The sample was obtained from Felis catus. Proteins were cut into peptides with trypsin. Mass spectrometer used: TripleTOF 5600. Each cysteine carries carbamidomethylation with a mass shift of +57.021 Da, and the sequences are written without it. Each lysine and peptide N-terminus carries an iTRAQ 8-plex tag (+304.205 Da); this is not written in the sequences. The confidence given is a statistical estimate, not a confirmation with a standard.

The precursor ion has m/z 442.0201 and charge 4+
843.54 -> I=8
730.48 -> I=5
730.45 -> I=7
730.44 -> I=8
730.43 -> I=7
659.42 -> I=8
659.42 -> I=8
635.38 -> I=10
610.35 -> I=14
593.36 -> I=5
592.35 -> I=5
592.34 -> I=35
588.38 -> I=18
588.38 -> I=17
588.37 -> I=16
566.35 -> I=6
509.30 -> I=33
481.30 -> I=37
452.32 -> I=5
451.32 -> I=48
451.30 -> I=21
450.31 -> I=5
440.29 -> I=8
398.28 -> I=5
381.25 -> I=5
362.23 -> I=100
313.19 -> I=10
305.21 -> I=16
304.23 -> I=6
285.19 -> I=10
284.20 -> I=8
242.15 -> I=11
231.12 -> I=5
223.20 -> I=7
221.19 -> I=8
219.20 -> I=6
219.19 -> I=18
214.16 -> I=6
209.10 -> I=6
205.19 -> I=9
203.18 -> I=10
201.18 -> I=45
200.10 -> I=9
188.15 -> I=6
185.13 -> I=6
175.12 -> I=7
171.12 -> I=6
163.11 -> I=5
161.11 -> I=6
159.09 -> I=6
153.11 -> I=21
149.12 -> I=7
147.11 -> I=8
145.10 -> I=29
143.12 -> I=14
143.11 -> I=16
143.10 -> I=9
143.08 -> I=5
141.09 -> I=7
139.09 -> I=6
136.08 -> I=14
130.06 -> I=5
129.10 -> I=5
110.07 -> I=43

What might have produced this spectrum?
GFTAAGILAAHK [firm]

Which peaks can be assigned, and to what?
110.07 H immonium
143.08 AA internal
171.12 GI internal
200.10 AAG internal
242.15 AGI internal
284.20 GIL internal
313.19 AAGI internal
362.23 b1
451.32 y1
481.30 a2
509.30 b2
588.38 y2
592.34 b3-H2O
610.35 b3
659.42 y3
730.45 y4
843.54 y5

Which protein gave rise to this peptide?
Pyrroline-5-carboxylate reductase (PYCR1, A0ABI7YJC6), residues 18 to 29.

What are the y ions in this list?
y1, y2, y3, y4 and y5.

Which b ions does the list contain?
b1, b2 and b3.

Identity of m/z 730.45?
The ion observed at m/z 730.45 is y4. It represents the last 4 residues (AAHK), charge 1+.